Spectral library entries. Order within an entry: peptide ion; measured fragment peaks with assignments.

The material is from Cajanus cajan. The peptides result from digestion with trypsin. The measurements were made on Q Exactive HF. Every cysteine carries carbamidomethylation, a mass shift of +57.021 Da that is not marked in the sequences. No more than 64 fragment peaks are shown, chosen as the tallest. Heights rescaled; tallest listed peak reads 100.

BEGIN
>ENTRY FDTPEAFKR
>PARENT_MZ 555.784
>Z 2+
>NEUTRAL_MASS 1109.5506
mass=130.086;height=2
mass=136.076;height=2
mass=147.113;height=3
mass=153.102;height=2
mass=155.081;height=2
mass=158.092;height=2 y1-NH3
mass=171.076;height=3
mass=171.113;height=4 internal-TP-CO
mass=175.119;height=24 y1
mass=181.097;height=3 internal-TP-H2O
mass=191.118;height=5
mass=199.108;height=9 internal-TP
mass=215.139;height=1
mass=217.082;height=5 internal-DT
mass=217.097;height=17
mass=223.838;height=6
mass=227.103;height=9 internal-PE
mass=235.108;height=25 a2
mass=263.102;height=45 b2
mass=276.170;height=2 internal-FK
mass=286.187;height=3 y2-NH3
mass=298.140;height=6 internal-PEA
mass=302.113;height=2
mass=303.214;height=4 y2
mass=310.139;height=4
mass=316.679;height=3 y5-H2O++
mass=318.145;height=2
mass=320.124;height=1
mass=325.684;height=1 y5++
mass=346.139;height=1 b3-H2O
mass=356.200;height=2
mass=364.149;height=4 b3
mass=374.211;height=43 y6++
mass=402.723;height=4
mass=414.270;height=1
mass=415.729;height=8 y7-H2O++
mass=417.212;height=1
mass=424.734;height=9 y7++
mass=433.256;height=2 y3-NH3
mass=445.207;height=2 internal-PEAF
mass=450.282;height=9 y3
mass=473.243;height=5 y8-H2O++
mass=482.249;height=1 y8++
mass=504.292;height=3 y4-NH3
mass=521.319;height=41 y4
mass=546.778;height=1 parent-H2O++
mass=573.304;height=2 internal-PEAFK
mass=632.351;height=5 y5-H2O
mass=633.334;height=2 y5-NH3
mass=650.362;height=34 y5
mass=729.406;height=2 y6-H2O
mass=730.389;height=6 y6-NH3
mass=747.415;height=100 y6
mass=804.434;height=9
mass=848.463;height=23 y7
mass=945.477;height=5 y8-H2O
mass=963.488;height=16 y8
END
Probability correct: 99%